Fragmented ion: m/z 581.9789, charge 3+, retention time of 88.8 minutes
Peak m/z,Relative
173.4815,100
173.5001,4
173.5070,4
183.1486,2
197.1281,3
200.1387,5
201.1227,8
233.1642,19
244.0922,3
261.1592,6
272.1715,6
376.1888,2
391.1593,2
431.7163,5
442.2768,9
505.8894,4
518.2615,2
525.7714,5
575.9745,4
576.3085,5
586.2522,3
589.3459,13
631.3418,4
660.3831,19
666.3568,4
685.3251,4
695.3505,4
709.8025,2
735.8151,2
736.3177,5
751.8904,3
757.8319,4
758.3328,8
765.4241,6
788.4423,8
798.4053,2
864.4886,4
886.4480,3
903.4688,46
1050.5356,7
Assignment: QLLNC(+58.01)LHVVTLYNR - 0.90
Elemental formula: C77H126N22O22S | Cleavages seen: 5 of 13 | Observed mass: 1742.915 Da | Order taken from the database: Q1-L2, N4-H7, T10-R14
Annotation:
666.3568 → y5
765.4241 → y6
864.4886 → y7
695.3505 → y11^2+
751.8904 → y12^2+
431.7163 → b7-18^2+
575.9745 → p-18^3+
576.3085 → p-17^3+
Probable co-eluting peptide: LFDQAFGLPR, 2+, precursor 582.31. Ions: b2 261.1592, y2 272.1715, b3 376.1888, y4 442.2768, y5 589.3459, y6 660.3831, y7 788.4423, y8 903.4688, y9 1050.5356

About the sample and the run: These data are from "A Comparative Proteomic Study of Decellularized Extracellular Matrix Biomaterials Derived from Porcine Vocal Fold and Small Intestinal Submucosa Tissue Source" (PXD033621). The biological source of the sample is Sus scrofa. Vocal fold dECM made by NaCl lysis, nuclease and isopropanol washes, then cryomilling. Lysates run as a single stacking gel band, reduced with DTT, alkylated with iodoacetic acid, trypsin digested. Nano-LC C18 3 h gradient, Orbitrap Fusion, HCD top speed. Conditions of this sample: material: vocal fold; treatment: decellularized. Cleaved with trypsin. Acquisition was done on Orbitrap Fusion.